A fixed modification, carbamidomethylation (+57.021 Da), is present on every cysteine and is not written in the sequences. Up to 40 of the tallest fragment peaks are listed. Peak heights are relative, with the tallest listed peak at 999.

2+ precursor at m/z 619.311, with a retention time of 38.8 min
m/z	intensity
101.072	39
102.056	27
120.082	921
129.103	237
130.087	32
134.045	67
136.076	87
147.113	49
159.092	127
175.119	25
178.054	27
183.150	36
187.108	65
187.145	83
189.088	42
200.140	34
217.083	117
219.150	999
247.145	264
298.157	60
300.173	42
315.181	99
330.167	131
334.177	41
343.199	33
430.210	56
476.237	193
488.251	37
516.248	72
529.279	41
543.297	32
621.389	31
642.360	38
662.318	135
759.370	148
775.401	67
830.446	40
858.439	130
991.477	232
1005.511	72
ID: FVSELWKDVD
P(correct): 99%
Modifications: none; Explained intensity: 77%; Bond coverage: 7 of 9; Species: Homo sapiens; Precursor neutral mass: 1236.607 Da
Interpreted peaks: 102.056 imm(E) | 120.082 imm(F) | 134.045 y1 | 159.092 imm(W) | 187.108 int. VS | 189.088 int. SE-CO | 217.083 int. SE | 219.150 a2 | 247.145 b2 | 300.173 int. LW | 315.181 int. WK | 330.167 int. SEL | 334.177 b3 | 343.199 int. KDV | 430.210 int. WKD | 476.237 y4 | 516.248 int. SELW | 529.279 int. WKDV | 543.297 int. LWKD | 662.318 y5 | 775.401 y6 | 991.477 y8 | 1005.511 b8

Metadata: The sample originates from Homo sapiens. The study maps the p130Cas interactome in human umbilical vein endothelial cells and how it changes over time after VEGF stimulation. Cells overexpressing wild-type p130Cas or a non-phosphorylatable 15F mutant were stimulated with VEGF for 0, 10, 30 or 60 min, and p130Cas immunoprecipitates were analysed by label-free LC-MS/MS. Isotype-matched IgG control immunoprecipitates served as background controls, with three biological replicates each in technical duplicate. Sample conditions: strain: HUVEC; material: endothelial cell lysate immunoprecipitate; treatment: VEGF; time: 10 min; extract: control IP (mouse IgG); method: nanoLC-MS/MS Q Exactive, label-free DDA. The spectra were recorded with HCD fragmentation.